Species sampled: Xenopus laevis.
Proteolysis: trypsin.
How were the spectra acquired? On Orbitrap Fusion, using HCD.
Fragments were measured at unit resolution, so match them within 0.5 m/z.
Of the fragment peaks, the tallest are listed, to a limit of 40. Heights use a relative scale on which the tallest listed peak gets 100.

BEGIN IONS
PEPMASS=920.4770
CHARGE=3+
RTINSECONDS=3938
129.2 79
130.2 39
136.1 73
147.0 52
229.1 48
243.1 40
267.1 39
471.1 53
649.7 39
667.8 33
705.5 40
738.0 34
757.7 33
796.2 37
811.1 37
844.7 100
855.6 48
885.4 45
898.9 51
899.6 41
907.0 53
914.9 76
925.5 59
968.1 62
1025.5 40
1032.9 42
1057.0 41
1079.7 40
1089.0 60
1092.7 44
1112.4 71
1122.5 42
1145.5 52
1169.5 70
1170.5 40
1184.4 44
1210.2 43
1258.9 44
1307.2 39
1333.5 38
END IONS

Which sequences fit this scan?
IDLEILKHEIEEKGSDGAASSYQVK, secure, 99%

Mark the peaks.
844.7 (y23 3+); 136.1 (imm. Y); 1112.4 (y11); 1169.5 (y12); 968.1 (y18 2+); 1089.0 (y20 2+); 925.5 (b16 2+); 471.1 (b4); 147.0 (y1); 1145.5 (y21 2+); 229.1 (b2); 899.6 (y17 2+); 1170.5 (y12 isotope); 1025.5 (y10); 649.7 (y13 2+); 1307.2 (b24 2+); 1333.5 (b11); 796.2 (b13 2+ or b22 3+)

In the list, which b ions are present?
b2, b4, b11, b16 and b24.

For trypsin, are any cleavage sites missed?
2, on the C-terminal side of K7 and K13.

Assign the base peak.
That peak, m/z 844.7, is y23 3+: the last 23 residues (LEILKHEIEEKGSDGAASSYQVK), charge 3+.